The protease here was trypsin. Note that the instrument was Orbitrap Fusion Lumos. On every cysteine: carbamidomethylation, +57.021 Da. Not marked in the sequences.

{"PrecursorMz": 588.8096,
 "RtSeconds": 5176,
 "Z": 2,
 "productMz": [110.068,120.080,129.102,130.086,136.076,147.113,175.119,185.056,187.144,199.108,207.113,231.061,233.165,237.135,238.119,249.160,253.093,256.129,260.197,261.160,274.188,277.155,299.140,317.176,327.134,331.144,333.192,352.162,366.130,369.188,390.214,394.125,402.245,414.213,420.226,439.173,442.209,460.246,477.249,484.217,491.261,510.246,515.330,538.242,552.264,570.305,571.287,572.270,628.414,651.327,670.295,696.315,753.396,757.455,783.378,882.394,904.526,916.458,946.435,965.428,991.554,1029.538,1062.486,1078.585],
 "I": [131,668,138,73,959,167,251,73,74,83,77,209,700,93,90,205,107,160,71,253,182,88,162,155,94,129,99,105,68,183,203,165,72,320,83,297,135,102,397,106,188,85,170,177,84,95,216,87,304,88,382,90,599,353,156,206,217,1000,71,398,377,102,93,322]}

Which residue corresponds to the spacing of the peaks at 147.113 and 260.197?
The step is 113.084; leucine or isoleucine (L/I) has residue mass 113.084 and matches it.

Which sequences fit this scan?
1. FLYYLGCIK | 99%

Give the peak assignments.
m/z 120.08: imm F
m/z 129.10: y1-H2O+
m/z 130.09: y1-NH3+
m/z 136.08: imm Y
m/z 147.11: y1+
m/z 233.17: a2+
m/z 260.20: y2+
m/z 261.16: b2+
m/z 331.14: int(LGC)
m/z 420.23: y3+
m/z 477.25: y4+
m/z 753.40: y6+
m/z 916.46: y7+
m/z 1029.54: y8+

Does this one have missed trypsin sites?
It has none.

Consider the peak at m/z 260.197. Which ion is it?
The peak at m/z 260.197 is y2+: the last 2 residues (IK), charge 1+.

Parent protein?
Probable 26S proteasome non-ATPase regulatory subunit 3 (g.23087, A0A1B6FCJ6, Cuerna arida), residues 250 to 258.